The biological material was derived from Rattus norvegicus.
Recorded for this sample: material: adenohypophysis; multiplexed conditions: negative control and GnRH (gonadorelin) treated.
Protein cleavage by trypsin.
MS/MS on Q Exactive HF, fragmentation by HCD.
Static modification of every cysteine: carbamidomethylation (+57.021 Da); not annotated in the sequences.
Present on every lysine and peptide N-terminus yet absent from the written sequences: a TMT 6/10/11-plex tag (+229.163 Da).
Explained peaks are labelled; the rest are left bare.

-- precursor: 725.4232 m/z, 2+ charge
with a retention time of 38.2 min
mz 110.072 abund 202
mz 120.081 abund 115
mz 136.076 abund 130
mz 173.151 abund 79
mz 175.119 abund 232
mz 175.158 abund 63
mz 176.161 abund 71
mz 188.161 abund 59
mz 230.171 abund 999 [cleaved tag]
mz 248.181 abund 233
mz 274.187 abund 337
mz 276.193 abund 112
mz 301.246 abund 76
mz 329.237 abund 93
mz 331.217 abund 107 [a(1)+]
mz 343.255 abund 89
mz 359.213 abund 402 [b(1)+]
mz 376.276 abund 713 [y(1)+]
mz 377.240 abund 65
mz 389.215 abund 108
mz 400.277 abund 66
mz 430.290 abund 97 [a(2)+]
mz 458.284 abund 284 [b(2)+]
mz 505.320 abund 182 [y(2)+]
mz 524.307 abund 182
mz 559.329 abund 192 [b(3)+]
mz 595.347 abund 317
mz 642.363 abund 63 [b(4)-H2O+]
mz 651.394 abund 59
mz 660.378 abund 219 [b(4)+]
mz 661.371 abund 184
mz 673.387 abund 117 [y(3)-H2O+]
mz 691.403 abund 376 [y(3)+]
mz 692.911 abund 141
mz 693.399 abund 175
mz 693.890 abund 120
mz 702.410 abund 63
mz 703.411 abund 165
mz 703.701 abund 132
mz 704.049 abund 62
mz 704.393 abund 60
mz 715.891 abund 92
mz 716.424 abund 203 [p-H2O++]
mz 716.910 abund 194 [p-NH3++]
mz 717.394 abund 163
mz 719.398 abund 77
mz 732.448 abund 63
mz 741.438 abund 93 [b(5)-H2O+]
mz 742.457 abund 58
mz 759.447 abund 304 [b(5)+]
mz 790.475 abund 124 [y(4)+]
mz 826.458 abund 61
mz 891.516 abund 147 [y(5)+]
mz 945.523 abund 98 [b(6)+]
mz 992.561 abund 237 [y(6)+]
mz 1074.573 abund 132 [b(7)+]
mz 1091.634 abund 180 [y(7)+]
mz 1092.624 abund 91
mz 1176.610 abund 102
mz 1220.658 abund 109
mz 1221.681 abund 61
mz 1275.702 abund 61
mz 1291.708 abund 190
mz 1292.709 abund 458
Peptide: EVTTVWEK
Assignment confidence: 0.99
Mods: only the fixed ones; Mass error: +2.6 ppm; Backbone bonds with an ion: 7 of 7; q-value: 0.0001; Source protein: TBC1 domain family member 1 (Tbc1d1, A0A8I5ZMX5); Protein positions: 858-865; Protein's organism: Rattus norvegicus; Precursor neutral mass: 1448.832 Da; Order taken from the database: none